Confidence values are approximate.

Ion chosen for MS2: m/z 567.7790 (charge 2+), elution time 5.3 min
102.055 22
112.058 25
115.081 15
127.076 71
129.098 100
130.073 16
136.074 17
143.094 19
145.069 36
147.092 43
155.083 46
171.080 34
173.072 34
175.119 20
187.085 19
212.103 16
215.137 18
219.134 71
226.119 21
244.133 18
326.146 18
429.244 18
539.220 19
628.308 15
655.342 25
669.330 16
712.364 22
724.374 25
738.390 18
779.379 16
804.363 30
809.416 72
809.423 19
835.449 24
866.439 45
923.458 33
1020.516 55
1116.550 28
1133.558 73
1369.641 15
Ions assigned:
429.24 → y5
655.34 → y7 +PQ(deam)
712.36 → y8 +G
809.42 → y9 +P
866.44 → y10 +G
923.46 → y11 +G
1020.52 → y12 +P
212.10 → b3 +GGP
326.15 → b5 +GG
226.12 → internal-GPA
Best match: GGPGGPGPQ(deam)GPAGK, probability 0.98
Elemental formula: C48H75N15O17
Calculated mass: 1133.5465 Da
Bonds covered: 7 of 13

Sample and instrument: enzyme=trypsin.